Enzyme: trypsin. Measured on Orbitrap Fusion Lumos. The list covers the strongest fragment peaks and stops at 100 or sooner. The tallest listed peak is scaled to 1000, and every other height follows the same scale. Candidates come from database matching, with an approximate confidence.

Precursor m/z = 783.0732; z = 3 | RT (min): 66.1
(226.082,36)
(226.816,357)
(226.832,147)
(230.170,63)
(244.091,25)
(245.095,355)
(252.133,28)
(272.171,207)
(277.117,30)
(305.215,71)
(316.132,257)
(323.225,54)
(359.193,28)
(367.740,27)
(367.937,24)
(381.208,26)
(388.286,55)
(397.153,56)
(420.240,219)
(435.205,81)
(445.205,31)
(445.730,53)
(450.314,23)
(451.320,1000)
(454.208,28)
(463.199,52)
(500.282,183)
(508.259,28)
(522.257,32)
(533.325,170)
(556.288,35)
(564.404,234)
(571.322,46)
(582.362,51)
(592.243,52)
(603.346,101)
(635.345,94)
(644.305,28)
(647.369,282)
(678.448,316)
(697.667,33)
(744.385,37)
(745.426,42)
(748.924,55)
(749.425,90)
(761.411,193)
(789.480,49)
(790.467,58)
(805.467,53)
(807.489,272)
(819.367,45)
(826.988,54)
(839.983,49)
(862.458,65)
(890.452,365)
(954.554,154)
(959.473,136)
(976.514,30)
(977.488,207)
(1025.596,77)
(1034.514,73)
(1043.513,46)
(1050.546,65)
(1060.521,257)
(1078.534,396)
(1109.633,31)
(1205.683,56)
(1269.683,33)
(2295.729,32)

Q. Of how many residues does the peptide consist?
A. Length: 15 residues.

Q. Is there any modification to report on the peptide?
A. Yes. Reportable: a TMTpro tag on the N-terminus, oxidation on M9 and a TMTpro tag on K15.

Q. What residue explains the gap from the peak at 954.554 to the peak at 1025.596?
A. The match is alanine (A): gap 71.042, residue mass 71.037.

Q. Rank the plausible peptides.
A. [+304.2071]-DLNNESTPM[+15.9949]AFENIK[+304.2071]
Chance of being right: 99%

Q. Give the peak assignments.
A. 226.082 NE-H2O internal; 244.091 NE internal; 245.095 PM[+15.9949] internal; 277.117 FE internal; 305.215 intact tag; 316.132 PM[+15.9949]A internal; 420.240 b1; 451.320 y1; 463.199 PM[+15.9949]AF internal; 533.325 b2; 564.404 y2; 592.243 PM[+15.9949]AFE internal; 603.346 y8-CH4SO^2; 635.345 y8^2; 647.369 b3; 678.448 y3; 744.385 b4-NH3; 761.411 b4; 789.480 y4-H2O; 790.467 y4-NH3; 807.489 y4; 862.458 a5; 890.452 b5; 954.554 y5; 959.473 b6-H2O; 977.488 b6; 1025.596 y6; 1060.521 b7-H2O; 1078.534 b7; 1205.683 y8-CH4SO; 1269.683 y8

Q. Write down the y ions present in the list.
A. y1, y2, y3, y4, y5, y6 and y8.

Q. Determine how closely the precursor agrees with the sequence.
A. From the calculated m/z, 783.0747, an error of -1.9 ppm follows.